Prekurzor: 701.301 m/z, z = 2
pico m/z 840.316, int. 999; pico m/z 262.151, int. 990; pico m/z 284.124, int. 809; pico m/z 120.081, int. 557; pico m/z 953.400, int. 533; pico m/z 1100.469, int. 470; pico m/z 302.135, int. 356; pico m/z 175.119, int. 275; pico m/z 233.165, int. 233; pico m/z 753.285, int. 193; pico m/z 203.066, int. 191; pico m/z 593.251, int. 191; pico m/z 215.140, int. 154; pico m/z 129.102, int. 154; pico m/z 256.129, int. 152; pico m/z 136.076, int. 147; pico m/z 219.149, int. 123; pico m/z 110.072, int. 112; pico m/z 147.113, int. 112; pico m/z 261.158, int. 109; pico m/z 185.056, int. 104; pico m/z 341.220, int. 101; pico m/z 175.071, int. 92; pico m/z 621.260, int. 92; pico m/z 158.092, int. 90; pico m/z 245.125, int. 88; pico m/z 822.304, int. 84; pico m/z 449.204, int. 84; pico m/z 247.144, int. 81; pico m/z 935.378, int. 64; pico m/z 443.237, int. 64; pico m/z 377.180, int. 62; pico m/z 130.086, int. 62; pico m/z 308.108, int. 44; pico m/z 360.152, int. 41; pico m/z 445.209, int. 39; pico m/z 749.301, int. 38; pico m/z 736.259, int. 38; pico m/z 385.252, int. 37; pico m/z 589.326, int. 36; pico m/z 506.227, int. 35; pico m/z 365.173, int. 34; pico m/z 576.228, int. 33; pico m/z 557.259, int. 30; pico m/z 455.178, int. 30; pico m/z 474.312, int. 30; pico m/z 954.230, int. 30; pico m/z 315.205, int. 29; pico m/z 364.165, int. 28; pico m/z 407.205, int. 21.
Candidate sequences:
* DSVFLSC(cam)SEDSR, probability 99%
Molecular formula: C56H88N16O24S
Calculated mass: 1400.5878 Da
Source protein: Methylosome protein WDR77 (Wdr77, Q99J09)
Neutral mass: 1400.587 Da
Order taken from the database: D1-S2, S8-E9
Ions assigned:
mz,ion
840.316,y7
262.151,y2
284.124,b3-H2O
120.081,imm(F)
953.400,y8
1100.469,y9
302.135,b3
175.119,y1
233.165,int(FL-CO)
753.285,y6
203.066,b2
593.251,y5
219.149,int(VF-CO)
261.158,int(FL)
185.056,b2-H2O
175.071,a2
158.092,y1-NH3
245.125,y2-NH3
822.304,y7-H2O
449.204,b4
247.144,int(VF)
377.180,y3
360.152,y3-NH3
736.259,y6-NH3
576.228,y5-NH3

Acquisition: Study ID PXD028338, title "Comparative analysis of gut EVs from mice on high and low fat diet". Derived from Mus musculus. The study asks whether the gut senses metabolic changes and passes them to other tissues through extracellular vesicles. Small intestine-derived extracellular vesicles from mice fed a low-fat diet (healthy) or a high-fat diet (diet-induced prediabetes) were compared by label-free proteomics, with three mice per diet. Protease for the digest: trypsin. Spectra from Q Exactive HF.